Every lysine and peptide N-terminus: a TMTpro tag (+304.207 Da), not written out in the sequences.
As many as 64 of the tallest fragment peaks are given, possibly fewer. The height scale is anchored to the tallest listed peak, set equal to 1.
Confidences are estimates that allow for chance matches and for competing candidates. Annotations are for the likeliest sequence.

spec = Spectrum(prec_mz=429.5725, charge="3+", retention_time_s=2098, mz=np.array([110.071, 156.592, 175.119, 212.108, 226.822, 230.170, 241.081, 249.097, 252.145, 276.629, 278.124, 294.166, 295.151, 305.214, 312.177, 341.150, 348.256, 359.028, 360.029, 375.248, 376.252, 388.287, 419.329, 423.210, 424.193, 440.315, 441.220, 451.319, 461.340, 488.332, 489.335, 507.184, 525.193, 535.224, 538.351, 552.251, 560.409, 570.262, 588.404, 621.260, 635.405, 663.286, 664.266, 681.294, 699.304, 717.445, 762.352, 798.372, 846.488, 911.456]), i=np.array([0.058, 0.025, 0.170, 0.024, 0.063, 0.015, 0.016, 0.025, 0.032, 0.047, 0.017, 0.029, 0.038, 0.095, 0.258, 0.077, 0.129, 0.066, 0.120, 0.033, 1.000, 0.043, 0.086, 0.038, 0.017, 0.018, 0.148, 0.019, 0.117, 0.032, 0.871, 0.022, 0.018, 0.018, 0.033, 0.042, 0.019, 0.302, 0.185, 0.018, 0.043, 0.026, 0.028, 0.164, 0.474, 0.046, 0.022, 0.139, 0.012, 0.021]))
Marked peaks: 110.071 (H immonium) | 156.592 (y2²⁺) | 175.119 (y1) | 212.108 (y3-H2O²⁺) | 276.629 (y4-H2O²⁺) | 294.166 (y2-H2O) | 295.151 (y2-NH3) | 305.214 (tag ion) | 312.177 (y2) | 341.150 (y5-H2O²⁺) | 348.256 (a1) | 376.252 (b1) | 423.210 (y3-H2O) | 424.193 (y3-NH3) | 441.220 (y3) | 461.340 (a2) | 489.335 (b2) | 525.193 (internal EEEH) | 552.251 (y4-H2O) | 560.409 (a3) | 570.262 (y4) | 588.404 (b3) | 681.294 (y5-H2O) | 699.304 (y5) | 717.445 (b4) | 798.372 (y6) | 846.488 (b5) | 911.456 (y7)
Interpretation: AIVEEEHR (very strong, 99%)
Modified residues: only the fixed ones
Formula: C49[13C]7H92N14[15N]2O18
Calculated mass: 1285.6951 Da
Precursor error: +0.4 ppm
Matched intensity: 85%
Bonds covered: 7 of 7

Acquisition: The digesting enzyme was trypsin. For these measurements the instrument was Orbitrap Fusion Lumos.